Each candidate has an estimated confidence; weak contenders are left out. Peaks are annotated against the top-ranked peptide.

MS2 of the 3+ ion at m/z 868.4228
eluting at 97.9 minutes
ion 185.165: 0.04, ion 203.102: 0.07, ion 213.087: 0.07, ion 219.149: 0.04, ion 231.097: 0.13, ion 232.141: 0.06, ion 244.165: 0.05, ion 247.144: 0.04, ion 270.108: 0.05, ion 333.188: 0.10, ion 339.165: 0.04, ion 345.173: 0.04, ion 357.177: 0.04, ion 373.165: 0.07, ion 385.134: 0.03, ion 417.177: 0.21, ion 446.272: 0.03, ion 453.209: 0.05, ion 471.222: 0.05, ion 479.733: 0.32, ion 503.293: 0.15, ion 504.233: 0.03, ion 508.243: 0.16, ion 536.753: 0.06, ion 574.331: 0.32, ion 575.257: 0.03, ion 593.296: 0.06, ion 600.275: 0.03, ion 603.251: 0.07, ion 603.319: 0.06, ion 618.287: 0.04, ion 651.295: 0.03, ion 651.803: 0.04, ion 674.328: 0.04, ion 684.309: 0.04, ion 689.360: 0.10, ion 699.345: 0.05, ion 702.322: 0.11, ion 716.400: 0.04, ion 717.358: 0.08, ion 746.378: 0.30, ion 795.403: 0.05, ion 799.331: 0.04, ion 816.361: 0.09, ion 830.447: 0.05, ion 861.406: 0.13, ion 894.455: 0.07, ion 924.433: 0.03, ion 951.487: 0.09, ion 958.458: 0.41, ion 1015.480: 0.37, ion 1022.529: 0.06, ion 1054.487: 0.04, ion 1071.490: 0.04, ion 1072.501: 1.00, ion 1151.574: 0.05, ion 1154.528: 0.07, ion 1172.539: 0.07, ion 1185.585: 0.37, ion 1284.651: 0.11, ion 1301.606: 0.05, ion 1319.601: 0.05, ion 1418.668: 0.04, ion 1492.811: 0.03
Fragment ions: 232.141 = y2, 333.188 = y3, 446.272 = y4, 503.293 = y5, 574.331 = y6, 689.360 = y7, 746.378 = y8, 861.406 = y9, 958.458 = y10, 479.733 = y10(2+), 1015.480 = y11, 508.243 = y11(2+), 1072.501 = y12, 536.753 = y12(2+), 1185.585 = y13, 593.296 = y13(2+), 1284.651 = y14, 795.403 = y17(2+), 894.455 = y19(2+), 231.097 = b2, 417.177 = b3, 603.251 = b4, 702.322 = b5, 816.361 = b6, 1071.490 = b9, 1172.539 = b10, 1319.601 = b11, 1418.668 = b12, 471.222 = y10-NH3(2+), 1054.487 = y12-H2O, 213.087 = b2-H2O, 684.309 = b5-H2O, 1154.528 = b10-H2O, 203.102 = a2, 575.257 = a4, 674.328 = a5, 219.149 = int. FV-CO, 247.144 = int. FV, 270.108 = int. GPD, 345.173 = int. WW-CO, 357.177 = int. PTGT, 373.165 = int. WW, 385.134 = int. PDGD
Candidate: TEWWVNPTGTFVIGGPDGDAGLTGR 99%
Calculated monoisotopic mass: 2602.2452 Da
Precursor error: +0.5 ppm
Cleavages seen: 21 of 24
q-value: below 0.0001
Organism: Paracoccus denitrificans
Precursor neutral mass: 2602.247 Da

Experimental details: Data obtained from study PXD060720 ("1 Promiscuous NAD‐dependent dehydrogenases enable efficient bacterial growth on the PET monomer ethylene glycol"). The origin of the sample is Paracoccus denitrificans SD1. Digestion was done with trypsin. Spectra were acquired by HCD fragmentation; the instrument was Orbitrap Exploris 480.